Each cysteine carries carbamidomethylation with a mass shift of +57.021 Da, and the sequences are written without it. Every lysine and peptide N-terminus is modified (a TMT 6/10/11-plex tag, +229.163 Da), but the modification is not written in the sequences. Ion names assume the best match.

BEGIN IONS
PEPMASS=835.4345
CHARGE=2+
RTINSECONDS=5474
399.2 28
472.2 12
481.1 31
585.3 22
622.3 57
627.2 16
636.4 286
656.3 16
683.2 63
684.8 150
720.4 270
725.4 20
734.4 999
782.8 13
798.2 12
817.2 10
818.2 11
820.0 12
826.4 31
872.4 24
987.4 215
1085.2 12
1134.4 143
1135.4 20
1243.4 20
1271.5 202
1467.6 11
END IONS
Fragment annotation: 399.2 -> y4; 683.2 -> y6; 472.2 -> b2; 585.3 -> b3; 656.3 -> b4; 872.4 -> b6; 987.4 -> b7; 1134.4 -> b8; 1271.5 -> b9; 636.4 -> b9++; 684.8 -> b10++; 1467.6 -> b11; 734.4 -> b11++; 725.4 -> b5-H2O; 826.4 -> prec-H2O++; 1135.4 -> b8 13C
Best hit: ELLASEDFHPVPS (confident)
Mods: only the fixed ones
Formula: C73[13C]4H117N16[15N]O24
Theoretical neutral mass: 1668.8562 Da
Bonds covered: 9 of 12

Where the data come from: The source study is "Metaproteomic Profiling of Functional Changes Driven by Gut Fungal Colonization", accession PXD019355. The sample comes from Mus musculus. Jejunal tissue lysed by bead-beating, trypsin digested, TMT 6-plex labelled, C18 nanoLC 120 min gradient, Orbitrap Fusion Lumos with MS2 and MS3 (SPS) acquisition. Sample conditions: material: jejunal tissue. Proteolytic enzyme: trypsin. Acquisition details: instrument Orbitrap Fusion Lumos, fragmentation CID. Fragment tolerance: 0.5 m/z.